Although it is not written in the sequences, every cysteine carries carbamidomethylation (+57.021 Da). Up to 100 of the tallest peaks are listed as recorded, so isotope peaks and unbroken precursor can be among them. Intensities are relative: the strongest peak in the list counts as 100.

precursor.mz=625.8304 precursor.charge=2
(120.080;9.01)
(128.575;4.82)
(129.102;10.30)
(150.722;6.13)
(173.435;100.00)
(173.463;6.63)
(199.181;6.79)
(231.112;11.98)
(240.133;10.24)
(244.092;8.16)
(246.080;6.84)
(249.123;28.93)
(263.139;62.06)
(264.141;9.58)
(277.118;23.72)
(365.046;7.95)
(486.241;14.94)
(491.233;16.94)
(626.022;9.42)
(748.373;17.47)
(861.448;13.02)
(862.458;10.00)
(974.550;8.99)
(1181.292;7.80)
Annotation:
  120.080 imm F
  249.123 a2
  263.139 y2
  264.141 y2 iso1
  277.118 b2
  486.241 int. EKPM
  491.233 y4
  748.373 y6
  861.448 y7
  862.458 y7 iso1
  974.550 y8
Candidate sequences: {"EFLIEKPMPF": "99%"}
PTMs: none | Mass error: +3.6 ppm | Intensity explained: 52% | Bond coverage: 5 of 9 | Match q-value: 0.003 | Measured neutral mass: 1249.646 Da | Cleavage: one end was not made by the enzyme | Stretches of unproven order: E1-F2, E5-K6, P7-M8, P9-F10

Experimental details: Derived from Mus musculus. The sample: material: testis lysate; treatment: SLX/SLXL1 antibody immunoprecipitation. The peptides come from proteins digested with trypsin. The experiment used HCD for fragmentation.